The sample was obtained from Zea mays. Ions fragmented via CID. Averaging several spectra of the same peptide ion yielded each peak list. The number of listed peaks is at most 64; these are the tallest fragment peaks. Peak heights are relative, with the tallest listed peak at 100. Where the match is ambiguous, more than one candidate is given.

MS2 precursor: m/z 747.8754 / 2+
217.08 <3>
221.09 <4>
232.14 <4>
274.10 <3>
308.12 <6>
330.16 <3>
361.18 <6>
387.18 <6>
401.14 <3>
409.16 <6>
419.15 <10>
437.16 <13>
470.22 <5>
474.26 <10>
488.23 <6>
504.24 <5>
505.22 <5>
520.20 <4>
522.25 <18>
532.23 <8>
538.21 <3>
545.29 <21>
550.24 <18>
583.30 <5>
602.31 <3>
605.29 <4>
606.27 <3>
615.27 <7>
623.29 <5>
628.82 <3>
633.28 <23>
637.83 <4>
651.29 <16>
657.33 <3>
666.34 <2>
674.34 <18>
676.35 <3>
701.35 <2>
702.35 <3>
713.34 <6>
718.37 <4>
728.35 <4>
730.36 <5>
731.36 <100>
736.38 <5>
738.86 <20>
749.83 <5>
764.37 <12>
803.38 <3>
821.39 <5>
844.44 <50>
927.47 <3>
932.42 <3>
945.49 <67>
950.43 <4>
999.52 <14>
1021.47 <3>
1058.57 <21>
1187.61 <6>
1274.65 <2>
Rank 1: YGSELTLGEALEGR, probability 0.99
Modified residues: none
Elemental formula: C64H103N17O24
Calculated mass: 1493.7362 Da
Intensity explained: 85%
Bond coverage: 12 of 13
Order taken from the database: G13-R14
Fragment annotation: 217.08 is int(SE) | 221.09 is b(2) | 232.14 is y(2) | 274.10 is int(GSE) | 308.12 is b(3) | 330.16 is int(SEL) | 361.18 is y(3) | 387.18 is int(GSEL) | 409.16 is a(4) | 419.15 is b(4)-H2O | 437.16 is b(4) | 474.26 is y(4) | 522.25 is a(5) | 532.23 is b(5)-H2O | 545.29 is y(5) | 550.24 is b(5) | 623.29 is a(6) | 628.82 is y(12)-H2O²⁺ | 633.28 is b(6)-H2O | 637.83 is y(12)²⁺ | 651.29 is b(6) | 657.33 is y(6)-NH3 | 666.34 is y(13)²⁺ | 674.34 is y(6) | 713.34 is y(7)-H2O | 731.36 is y(7) | 736.38 is a(7) | 738.86 is prec-H2O²⁺ | 764.37 is b(7) | 803.38 is b(8)-H2O | 821.39 is b(8) | 844.44 is y(8) | 927.47 is y(9)-H2O | 932.42 is b(9)-H2O | 945.49 is y(9) | 950.43 is b(9) | 1021.47 is b(10) | 1058.57 is y(10) | 1187.61 is y(11) | 1274.65 is y(12)